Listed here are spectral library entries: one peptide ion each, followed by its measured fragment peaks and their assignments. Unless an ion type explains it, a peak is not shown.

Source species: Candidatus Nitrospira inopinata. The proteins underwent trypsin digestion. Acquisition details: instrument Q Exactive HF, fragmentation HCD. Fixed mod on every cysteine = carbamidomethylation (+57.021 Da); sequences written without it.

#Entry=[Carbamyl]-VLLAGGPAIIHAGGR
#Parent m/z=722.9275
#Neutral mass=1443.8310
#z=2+
No.	M/Z	Relative intensity (%)	Annotation
1	256.166	100	b2
2	1005.561	74	y11
3	1076.598	65	y12
4	369.250	39	b3
5	143.082	34	b1
6	175.119	27	y1
7	891.517	27	y9
8	948.540	21	y10
9	610.343	20	y6
10	497.259	18	y5
11	115.087	18	a1
12	1189.684	17	y13
13	110.072	17	Imm-H
14	538.803	14	y12++
15	446.262	11	y9++
16	503.284	11	y11++
17	360.200	10	y4
18	440.287	8	b4
19	595.344	7	y13++
20	474.773	7	y10++
21	289.163	6	y3
22	227.175	6	internal-LL
23	199.181	6	internal-LL-CO
Chance of being right: 85%

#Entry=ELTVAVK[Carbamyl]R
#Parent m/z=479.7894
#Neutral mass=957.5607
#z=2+
No.	M/Z	Relative intensity (%)	Annotation
1	72.082	100	Imm-V
2	215.140	69	a2
3	516.326	68	y4
4	173.129	57	internal-TV-CO
5	86.097	55	Imm-L/I
6	175.119	50	y1
7	74.061	45	Imm-T
8	201.124	25	internal-TV
9	716.442	23	y6
10	326.172	23	b3-H2O
11	445.289	19	y3
12	499.300	19	y4-NH3
13	615.396	17	y5
14	225.124	16	b2-H2O
15	243.134	16	b2
16	84.045	12	Imm-E-H2O
17	102.056	11	a1
18	699.415	8	y6-NH3
19	346.220	7	y2
20	425.240	5	b4-H2O
21	598.372	5	y5-NH3
22	428.264	5	y3-NH3
23	112.087	5	Imm-R-NH3
24	344.181	5	b3
25	158.093	5	y1-NH3
26	329.195	4	y2-NH3
27	171.113	4	internal-VA
Chance of being right: 90%

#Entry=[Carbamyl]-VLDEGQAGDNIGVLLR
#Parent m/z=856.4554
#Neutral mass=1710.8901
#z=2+
No.	M/Z	Relative intensity (%)	Annotation
1	956.554	100	y9
2	1027.591	88	y10
3	175.119	56	y1
4	1212.671	56	y12
5	557.378	50	y5
6	401.288	50	y3
7	143.082	45	b1
8	784.505	44	y7
9	245.077	34	internal-DE
10	229.119	27	internal-LD
11	358.161	27	internal-LDE
12	288.204	21	y2
13	371.193	20	b3
14	1341.718	16	y13
15	899.535	16	y8
16	256.166	16	b2
17	1456.738	15	y14
18	1155.655	14	y11
19	297.120	13	internal-EGQ-H2O
20	302.099	12	internal-DEG
21	670.463	12	y6
22	186.088	11	internal-GQ
23	185.165	10	internal-VL-CO
24	201.124	10	internal-LD-CO
25	430.156	10	internal-DEGQ
26	500.356	9	y4
27	756.355	9	b7
28	500.237	9	b4
29	228.135	8	internal-NI
30	415.182	8	internal-LDEG
31	217.082	8	internal-DE-CO
32	158.093	7	y1-NH3
33	213.160	7	internal-VL
34	1195.641	7	y12-NH3
35	315.130	7	internal-EGQ
Chance of being right: 85%